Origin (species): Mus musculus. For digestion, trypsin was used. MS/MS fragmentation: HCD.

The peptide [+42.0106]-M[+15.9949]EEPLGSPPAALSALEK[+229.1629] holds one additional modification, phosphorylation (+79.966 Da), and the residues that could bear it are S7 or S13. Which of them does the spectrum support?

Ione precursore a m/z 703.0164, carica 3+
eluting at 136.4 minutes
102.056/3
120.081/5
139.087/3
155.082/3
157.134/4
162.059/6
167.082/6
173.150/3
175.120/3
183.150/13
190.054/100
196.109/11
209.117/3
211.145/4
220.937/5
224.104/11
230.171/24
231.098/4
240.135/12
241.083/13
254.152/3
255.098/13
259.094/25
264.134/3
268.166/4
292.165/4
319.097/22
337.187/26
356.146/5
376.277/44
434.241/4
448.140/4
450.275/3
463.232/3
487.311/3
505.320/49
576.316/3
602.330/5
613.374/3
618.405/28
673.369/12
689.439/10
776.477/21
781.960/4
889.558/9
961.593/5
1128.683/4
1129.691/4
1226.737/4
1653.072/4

S7 accounts for y5 at 776.477, y6 at 889.558 and y9 at 1128.683, which S13 cannot do. The answer is S7, corresponding to [+42.0106]-M[+15.9949]EEPLGS[+79.9663]PPAALSALEK[+229.1629].

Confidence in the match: 0.99
Peaks accounted for: imm. E (102.056), a1 (162.059), int. PL-CO (183.150), b1 (190.054), int. PL (211.145), tag ion (230.171), int. EE-CO (231.098), int. PAA (240.135), int. EE-H2O (241.083), b2-CH4SO (255.098), int. EE (259.094), int. PLG (268.166), b2 (319.097), int. PPAA (337.187), int. EEP (356.146), y1 (376.277), b3 (448.140), int. PPAAL (450.275), y2-H2O (487.311), y2 (505.320), y10++ (613.374), y3 (618.405), y4 (689.439), y5 (776.477), y6 (889.558), y9 (1128.683), y9 iso1 (1129.691)